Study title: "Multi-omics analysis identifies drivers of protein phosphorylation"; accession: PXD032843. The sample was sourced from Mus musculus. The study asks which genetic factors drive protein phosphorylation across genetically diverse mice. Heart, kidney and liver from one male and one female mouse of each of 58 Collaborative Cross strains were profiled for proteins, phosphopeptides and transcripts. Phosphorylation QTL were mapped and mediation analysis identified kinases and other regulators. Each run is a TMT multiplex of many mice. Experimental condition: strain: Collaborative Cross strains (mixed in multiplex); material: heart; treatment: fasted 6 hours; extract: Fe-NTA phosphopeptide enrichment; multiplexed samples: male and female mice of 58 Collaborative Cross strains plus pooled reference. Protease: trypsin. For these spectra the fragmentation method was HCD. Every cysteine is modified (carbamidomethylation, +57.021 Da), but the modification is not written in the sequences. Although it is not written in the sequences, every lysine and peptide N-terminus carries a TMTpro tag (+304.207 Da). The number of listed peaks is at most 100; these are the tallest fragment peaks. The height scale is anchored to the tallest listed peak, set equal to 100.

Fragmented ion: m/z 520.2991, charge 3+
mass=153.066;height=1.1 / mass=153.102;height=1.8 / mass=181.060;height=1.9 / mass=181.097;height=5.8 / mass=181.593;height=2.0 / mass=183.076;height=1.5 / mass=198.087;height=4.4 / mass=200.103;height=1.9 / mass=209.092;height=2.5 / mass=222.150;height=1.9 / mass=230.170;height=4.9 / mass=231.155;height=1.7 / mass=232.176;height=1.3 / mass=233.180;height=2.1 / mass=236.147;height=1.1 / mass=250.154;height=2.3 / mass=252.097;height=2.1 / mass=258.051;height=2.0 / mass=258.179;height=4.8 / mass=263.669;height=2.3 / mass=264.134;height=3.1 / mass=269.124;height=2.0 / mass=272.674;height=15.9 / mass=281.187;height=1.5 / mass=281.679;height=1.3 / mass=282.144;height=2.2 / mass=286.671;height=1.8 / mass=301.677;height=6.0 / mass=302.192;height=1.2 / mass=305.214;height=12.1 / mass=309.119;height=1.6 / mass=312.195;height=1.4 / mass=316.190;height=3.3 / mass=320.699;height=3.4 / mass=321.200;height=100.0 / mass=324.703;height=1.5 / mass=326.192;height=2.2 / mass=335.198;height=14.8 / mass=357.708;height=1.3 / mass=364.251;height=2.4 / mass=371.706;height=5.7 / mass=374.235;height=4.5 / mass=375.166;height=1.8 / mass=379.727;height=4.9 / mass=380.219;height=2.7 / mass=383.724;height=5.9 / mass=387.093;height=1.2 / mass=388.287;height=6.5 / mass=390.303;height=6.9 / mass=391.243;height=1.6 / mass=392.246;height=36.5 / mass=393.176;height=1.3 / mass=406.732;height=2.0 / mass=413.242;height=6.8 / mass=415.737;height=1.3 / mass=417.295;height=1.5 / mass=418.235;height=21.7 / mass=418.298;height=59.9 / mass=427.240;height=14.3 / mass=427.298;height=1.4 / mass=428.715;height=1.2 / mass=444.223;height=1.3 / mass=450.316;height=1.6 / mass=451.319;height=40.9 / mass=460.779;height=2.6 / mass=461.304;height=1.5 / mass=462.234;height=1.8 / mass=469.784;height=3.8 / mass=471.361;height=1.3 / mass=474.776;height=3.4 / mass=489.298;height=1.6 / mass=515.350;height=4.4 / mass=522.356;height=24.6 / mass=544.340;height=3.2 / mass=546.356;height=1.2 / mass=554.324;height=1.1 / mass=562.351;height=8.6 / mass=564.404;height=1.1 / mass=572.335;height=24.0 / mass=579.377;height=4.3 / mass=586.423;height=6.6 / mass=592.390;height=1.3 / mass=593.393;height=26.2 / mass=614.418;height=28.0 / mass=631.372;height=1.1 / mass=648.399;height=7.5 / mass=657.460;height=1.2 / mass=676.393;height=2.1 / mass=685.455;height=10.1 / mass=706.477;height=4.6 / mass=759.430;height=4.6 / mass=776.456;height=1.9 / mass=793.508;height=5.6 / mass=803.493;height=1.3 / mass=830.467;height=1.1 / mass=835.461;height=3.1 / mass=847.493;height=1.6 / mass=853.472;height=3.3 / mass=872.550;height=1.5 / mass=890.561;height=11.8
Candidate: LPVAQS[Phospho]QK
ID confidence: near certain
Mods: phosphorylation on S6
Formula: C54[13C]14H118N13[15N]4O21P
Monoisotopic mass: 1557.8777 Da
Mass error: -1.4 ppm
Intensity explained: 29%
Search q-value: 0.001
Source protein: MICOS complex subunit Mic60 (Immt, Q8CAQ8)
Organism: Mus musculus
Stretches of unproven order: Q5-S6
Peaks accounted for: 281.679: y2-NH3 2+ | 305.214: cleaved tag | 324.703: y3-H3PO4 2+ | 390.303: a1 | 418.298: b1 | 428.715: y4-H2O 2+ | 451.319: y1 | 515.350: b2 | 562.351: y2-NH3 | 579.377: y2 | 586.423: a3 | 614.418: b3 | 648.399: y3-H3PO4 | 657.460: a4 | 685.455: b4 | 776.456: y4-H3PO4 | 847.493: y5-H3PO4